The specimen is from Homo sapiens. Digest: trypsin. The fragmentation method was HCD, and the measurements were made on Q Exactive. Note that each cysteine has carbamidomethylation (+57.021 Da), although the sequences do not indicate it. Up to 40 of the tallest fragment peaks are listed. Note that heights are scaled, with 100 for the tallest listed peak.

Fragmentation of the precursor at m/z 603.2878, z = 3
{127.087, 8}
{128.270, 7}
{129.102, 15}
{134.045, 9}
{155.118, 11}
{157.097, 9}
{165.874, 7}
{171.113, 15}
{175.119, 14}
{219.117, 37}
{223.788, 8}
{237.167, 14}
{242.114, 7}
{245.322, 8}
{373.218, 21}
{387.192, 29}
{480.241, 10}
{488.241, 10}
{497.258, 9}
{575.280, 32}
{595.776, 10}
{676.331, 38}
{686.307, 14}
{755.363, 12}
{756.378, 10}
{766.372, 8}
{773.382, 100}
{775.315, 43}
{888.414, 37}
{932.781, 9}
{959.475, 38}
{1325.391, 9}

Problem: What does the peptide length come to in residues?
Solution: The peptide has 16 residues.

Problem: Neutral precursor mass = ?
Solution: Applying (m/z − 1.00728) × 3 yields 1806.842 Da.

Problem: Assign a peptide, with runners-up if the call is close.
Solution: KNSSQDDLFPTSDTPR
Assignment confidence: high, 99%

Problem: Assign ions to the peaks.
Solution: 773.382: y7, 775.315: b7, 676.331: y6, 888.414: b8, 575.280: y5, 387.192: y7^2+, 373.218: y3, 175.119: y1, 755.363: y7-H2O, 488.241: y4

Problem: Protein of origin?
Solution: RNA polymerase II-associated protein 3 (RPAP3, Q9H6T3), residues 478 to 493.